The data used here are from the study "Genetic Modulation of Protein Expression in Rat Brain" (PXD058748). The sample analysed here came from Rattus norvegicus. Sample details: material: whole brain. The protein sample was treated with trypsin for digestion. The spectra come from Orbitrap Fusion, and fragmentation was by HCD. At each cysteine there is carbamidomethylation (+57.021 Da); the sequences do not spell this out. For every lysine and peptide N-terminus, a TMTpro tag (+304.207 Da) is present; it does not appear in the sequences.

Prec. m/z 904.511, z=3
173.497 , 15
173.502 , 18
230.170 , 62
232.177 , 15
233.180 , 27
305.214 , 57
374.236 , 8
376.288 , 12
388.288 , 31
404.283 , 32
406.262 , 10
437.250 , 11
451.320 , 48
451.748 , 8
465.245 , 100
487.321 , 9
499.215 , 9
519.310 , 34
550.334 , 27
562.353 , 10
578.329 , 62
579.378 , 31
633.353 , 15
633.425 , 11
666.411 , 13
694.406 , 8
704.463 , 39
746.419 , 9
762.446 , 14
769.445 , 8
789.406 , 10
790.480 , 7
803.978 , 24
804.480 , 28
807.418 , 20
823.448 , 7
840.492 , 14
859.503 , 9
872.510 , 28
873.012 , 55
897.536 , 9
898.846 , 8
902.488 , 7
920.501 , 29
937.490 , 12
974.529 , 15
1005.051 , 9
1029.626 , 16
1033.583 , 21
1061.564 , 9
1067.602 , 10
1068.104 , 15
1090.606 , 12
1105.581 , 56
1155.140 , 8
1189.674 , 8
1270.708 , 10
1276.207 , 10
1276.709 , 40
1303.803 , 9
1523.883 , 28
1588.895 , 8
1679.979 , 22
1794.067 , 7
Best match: CIPALDSLKPANEDQK
Confidence: 99%
Next best: none close
Mods: only the fixed ones
Matched intensity: 43%
Bonds covered: 13 of 15
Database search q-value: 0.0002
Precursor neutral mass: 2710.511 Da
Residues whose order the peaks leave open: P3-A4, P10-A11
Assignments:
mz,ion
465.245,b1
578.329,b2
305.214,cleaved tag
1105.581,y7
451.320,y1
579.378,y2
804.480,b9++ isotope
550.334,a2
803.978,b9++
974.529,b6
1068.104,y14++ isotope
937.490,y5
437.250,a1
633.425,int SLK
1067.602,y14++
562.353,y2-NH3
746.419,b4
859.503,b5
1061.564,b7
694.406,y3
769.445,y8++
823.448,y4